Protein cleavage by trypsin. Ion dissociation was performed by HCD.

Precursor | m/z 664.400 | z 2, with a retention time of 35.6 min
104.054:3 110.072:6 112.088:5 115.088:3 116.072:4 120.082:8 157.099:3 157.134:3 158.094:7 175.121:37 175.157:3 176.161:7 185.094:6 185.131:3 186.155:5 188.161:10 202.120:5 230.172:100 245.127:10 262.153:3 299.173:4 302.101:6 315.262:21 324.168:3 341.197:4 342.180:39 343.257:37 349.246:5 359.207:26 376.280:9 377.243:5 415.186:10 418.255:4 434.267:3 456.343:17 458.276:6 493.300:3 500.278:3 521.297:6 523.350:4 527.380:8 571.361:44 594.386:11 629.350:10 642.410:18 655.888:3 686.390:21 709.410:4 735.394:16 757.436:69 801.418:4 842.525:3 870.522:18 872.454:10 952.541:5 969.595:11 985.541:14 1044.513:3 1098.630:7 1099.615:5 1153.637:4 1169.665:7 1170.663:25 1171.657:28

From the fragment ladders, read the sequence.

The precursor ion at m/z 664.400 carries charge 2+, so its neutral mass is 1326.785 Da.

Here is the y series, read from the C-terminus and starting from water plus a proton (19.018):
y1 175.121: +156.103 = R
y2 262.153: +87.032 = S
y3 359.207: +97.054 = P
y4 458.276: +99.069 = V
y5 571.361: +113.085 = L/I
y6 686.390: +115.029 = D
y7 801.418: +115.028 = D
y8 872.454: +71.036 = A
y9 985.541: +113.087 = L/I
Intact peptide (MH+) less the final y ion: 342.25 = L/I with the terminal +229.16

b ions: N-terminus first, starting mass one proton (1.007):
b1 343.257: +342.250 = L/I with the terminal +229.16
b2 456.343: +113.086 = L/I
b3 527.380: +71.037 = A
b4 642.410: +115.030 = D
b5 757.436: +115.026 = D
b6 870.522: +113.086 = L/I
b7 969.595: +99.073 = V
Difference between MH+ less water and the last b ion: 340.19 = residues not identified by this step

The peptide that matches is [TMT6plex]-LLADDIVPSR, with a calculated mass of 1326.771 Da. The ladders do not distinguish L from I.

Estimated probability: 0.99
Peak identities:
imm. R-NH3	112.088
int(PS-CO)	157.099
int(LA-CO)	157.134
y(1)-NH3	158.094
y(1)	175.121
int(PS)	185.094
int(LA)	185.131
cleaved tag	230.172
y(2)-NH3	245.127
y(2)	262.153
int(ADD)	302.101
a(1)	315.262
y(3)-H2O	341.197
y(3)-NH3	342.180
b(1)	343.257
y(3)	359.207
int(LADD)	415.186
b(2)	456.343
y(4)	458.276
b(3)	527.380
y(5)	571.361
b(4)	642.410
precursor-NH3++	655.888
y(6)	686.390
b(5)	757.436
y(7)	801.418
a(6)	842.525
b(6)	870.522
y(8)	872.454
b(7)	969.595
y(9)	985.541